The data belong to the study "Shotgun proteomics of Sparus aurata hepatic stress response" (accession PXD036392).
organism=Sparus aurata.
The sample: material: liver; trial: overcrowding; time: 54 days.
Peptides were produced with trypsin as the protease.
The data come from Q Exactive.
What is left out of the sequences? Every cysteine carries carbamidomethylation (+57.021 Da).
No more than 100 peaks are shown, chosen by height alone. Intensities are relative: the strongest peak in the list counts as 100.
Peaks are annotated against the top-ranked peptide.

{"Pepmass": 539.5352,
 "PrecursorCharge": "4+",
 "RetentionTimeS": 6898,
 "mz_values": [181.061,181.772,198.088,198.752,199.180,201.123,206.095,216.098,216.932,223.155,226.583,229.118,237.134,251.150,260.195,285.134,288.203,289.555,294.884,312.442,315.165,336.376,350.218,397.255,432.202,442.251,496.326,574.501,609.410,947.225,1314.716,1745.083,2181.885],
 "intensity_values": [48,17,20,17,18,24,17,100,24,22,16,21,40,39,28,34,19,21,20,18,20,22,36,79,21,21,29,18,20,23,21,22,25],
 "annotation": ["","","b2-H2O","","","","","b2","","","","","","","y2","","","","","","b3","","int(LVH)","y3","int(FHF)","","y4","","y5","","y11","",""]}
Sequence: SQVEIFHFVQDDTLVHLK, probability 0.90
Modifications: none
Theoretical neutral mass: 2154.1110 Da
Cleavages seen: 7 of 17
Protein: Paraoxonase (LOC115567495, A0A671TVX3)